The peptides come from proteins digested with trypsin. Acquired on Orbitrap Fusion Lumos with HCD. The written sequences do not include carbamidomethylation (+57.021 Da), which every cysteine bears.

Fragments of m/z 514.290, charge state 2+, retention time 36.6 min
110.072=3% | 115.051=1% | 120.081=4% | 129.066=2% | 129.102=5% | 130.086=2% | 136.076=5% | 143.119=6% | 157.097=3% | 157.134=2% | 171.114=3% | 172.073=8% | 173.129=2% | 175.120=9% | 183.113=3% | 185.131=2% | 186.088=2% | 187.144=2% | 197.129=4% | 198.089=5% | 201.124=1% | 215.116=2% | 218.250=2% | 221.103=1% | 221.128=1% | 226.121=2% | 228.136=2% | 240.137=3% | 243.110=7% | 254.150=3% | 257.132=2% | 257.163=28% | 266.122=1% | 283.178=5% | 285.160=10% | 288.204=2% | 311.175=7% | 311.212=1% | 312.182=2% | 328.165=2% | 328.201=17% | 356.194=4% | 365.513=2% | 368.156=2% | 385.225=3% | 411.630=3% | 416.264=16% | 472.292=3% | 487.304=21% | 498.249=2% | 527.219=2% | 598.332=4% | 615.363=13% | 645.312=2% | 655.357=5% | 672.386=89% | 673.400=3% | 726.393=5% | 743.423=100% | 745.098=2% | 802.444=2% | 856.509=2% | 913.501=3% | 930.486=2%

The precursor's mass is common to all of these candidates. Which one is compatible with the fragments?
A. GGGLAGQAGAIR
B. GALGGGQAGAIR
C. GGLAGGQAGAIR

The answer is A. For the b and y ions, the match counts are 12 for A, 8 for B and 9 for C.

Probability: 99%
Fragment ions: b2 = 115.051; AG internal = 129.066; GL-CO internal = 143.119; LA-CO internal = 157.134; GL internal = 171.114; b3 = 172.073; y1 = 175.120; LA internal = 185.131; GQ internal = 186.088; GGL internal = 228.136; a4 = 257.163; b4 = 285.160; y2 = 288.204; AGQA internal = 328.165; a5 = 328.201; b5 = 356.194; y4 = 416.264; y5 = 487.304; y6-NH3 = 598.332; y6 = 615.363; y7-NH3 = 655.357; y7 = 672.386; y8-NH3 = 726.393; y8 = 743.423; y9 = 856.509